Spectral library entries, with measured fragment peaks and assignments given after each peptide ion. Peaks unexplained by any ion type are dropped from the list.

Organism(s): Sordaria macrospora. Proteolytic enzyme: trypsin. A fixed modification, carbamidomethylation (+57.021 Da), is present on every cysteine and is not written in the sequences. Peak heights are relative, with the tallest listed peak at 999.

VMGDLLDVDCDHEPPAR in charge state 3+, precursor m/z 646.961
175.119	79	y1
189.070	17	int(MG)
201.123	16	int(DL-CO)
203.121	561	a2
229.117	56	int(DL)
231.116	144	b2
286.139	215	int(GDL)
304.096	148	int(MGD)
342.202	47	int(DLL)
353.683	16	y6 2+
399.224	42	int(GDLL)
403.164	43	b4
417.180	48	int(MGDL)
422.250	14	y4-H2O
423.235	22	y4-NH3
440.261	999	y4
491.212	63	y8 2+
542.165	14	int(CDHE)
548.731	67	y9 2+
569.304	112	y5
598.261	125	y10 2+
655.772	169	y11 2+
706.359	187	y6
768.854	90	y13 2+
821.397	79	y7
826.369	25	y14 2+
845.867	21	y15-H2O 2+
854.883	252	y15 2+
920.394	67	y16 2+
981.418	204	y8
1096.448	394	y9
1195.520	219	y10
1310.542	391	y11
1423.610	374	y12
Confidence: almost certain

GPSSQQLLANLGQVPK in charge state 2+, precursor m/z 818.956
127.087	157	a2
129.102	127	y1-H2O
147.113	113	y1
155.082	154	b2
216.098	53	int(SQ)
226.155	188	y2-H2O
242.114	138	b3
244.165	999	y2
299.170	72	int(LAN)
311.135	85	b4-H2O
343.234	176	y3
344.157	50	int(SQQ)
457.203	67	b5
528.316	224	y5
567.252	54	b6-H2O
568.234	61	b6-NH3
585.268	79	b6
641.408	117	y6
680.337	66	b7-H2O
681.319	53	b7-NH3
698.346	98	b7
755.440	264	y7
793.413	64	b8-H2O
811.429	110	b8
826.480	694	y8
882.469	71	b9
939.564	729	y9
1052.649	541	y10
1163.688	130	y11-NH3
1180.707	348	y11
1308.767	81	y12
1395.805	91	y13
1482.821	102	y14
Confidence: almost certain

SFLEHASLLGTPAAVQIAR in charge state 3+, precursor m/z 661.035
169.097	78	int(PA)
171.113	13	int(LG)
175.119	30	y1
207.112	68	a2
235.108	40	b2
240.134	63	int(PAA)
246.155	18	y2
339.202	18	int(PAAV)
359.241	35	y3
467.259	17	int(PAAVQ)
470.269	10	y4-NH3
487.298	126	y4
586.372	167	y5
614.290	47	b5
655.364	16	precursor-NH3 3+
657.405	326	y6
685.327	103	b6
728.441	312	y7
754.348	51	b7-H2O
772.362	145	b7
808.465	15	y8-NH3
825.494	999	y8
857.450	22	a8
867.434	132	b8-H2O
885.442	138	b8
965.545	126	y10-H2O
983.552	69	y10
998.523	132	b9
1055.559	95	b10
1079.624	10	y11-NH3
1138.582	48	b11-H2O
1156.586	22	b11
Confidence: almost certain